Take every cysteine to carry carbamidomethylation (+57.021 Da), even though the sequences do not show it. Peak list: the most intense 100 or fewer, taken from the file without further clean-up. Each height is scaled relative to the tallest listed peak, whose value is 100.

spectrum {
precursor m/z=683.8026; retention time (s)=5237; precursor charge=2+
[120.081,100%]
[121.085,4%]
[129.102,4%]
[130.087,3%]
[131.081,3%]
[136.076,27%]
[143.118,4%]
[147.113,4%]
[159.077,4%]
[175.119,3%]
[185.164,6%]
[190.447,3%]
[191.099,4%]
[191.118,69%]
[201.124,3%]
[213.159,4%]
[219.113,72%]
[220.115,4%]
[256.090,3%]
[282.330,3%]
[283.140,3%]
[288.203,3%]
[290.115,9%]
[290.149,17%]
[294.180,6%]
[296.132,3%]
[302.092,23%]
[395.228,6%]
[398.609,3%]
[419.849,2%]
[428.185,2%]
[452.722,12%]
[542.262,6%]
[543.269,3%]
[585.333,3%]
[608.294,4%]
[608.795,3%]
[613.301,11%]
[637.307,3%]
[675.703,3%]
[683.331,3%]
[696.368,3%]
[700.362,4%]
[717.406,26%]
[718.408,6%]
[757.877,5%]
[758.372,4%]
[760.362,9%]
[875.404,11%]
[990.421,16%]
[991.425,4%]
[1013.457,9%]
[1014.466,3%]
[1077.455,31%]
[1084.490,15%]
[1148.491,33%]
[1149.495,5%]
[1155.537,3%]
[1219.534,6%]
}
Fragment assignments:
y(1) +K 147.113
y(2) +F 294.180
y(3) +T 395.228
y(4) +M(ox) 542.262
y(5) +A 613.301
y(6) +F 760.362
y(7) +D 875.404
y(8) +D 990.421
y(9) +S 1077.455
y(10) +A 1148.491
y(11) +A 1219.534
b(2) +FA 219.113
b(3) +A 290.149
y(1)-H2O 129.102
y(1)-NH3 130.087
y(6)-CH4SO 696.368
y(9)-CH4SO 1013.457
y(10)-CH4SO 1084.490
y(11)-CH4SO 1155.537
a(2) 191.118
int AS-CO 131.081
int AS 159.077
F immonium 120.081
F immonium iso1 121.085
b(2) iso1 220.115
y(4) iso1 543.269
y(8) iso1 991.425
y(9)-CH4SO iso1 1014.466
y(10) iso1 1149.495
Match: FAASDDFAM(ox)TFK
Match probability: 99%
Molecular formula: C62H87N13O20S
Theoretical neutral mass: 1365.5911 Da
Precursor error: -0.3 ppm
Intensity explained: 72%
Bonds covered: 11 of 11
Source protein: HIT family protein (BSQ49_07985, A0A3S6QQ05)
Position in protein: 107-118
Species: Liquorilactobacillus hordei
Precursor neutral mass: 1365.591 Da
Order not fixed by the main ion series: none

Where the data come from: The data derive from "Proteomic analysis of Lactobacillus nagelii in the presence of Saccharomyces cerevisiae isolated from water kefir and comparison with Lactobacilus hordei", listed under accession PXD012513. Digestion protease: trypsin. Instrument = Q Exactive HF; fragmentation = HCD.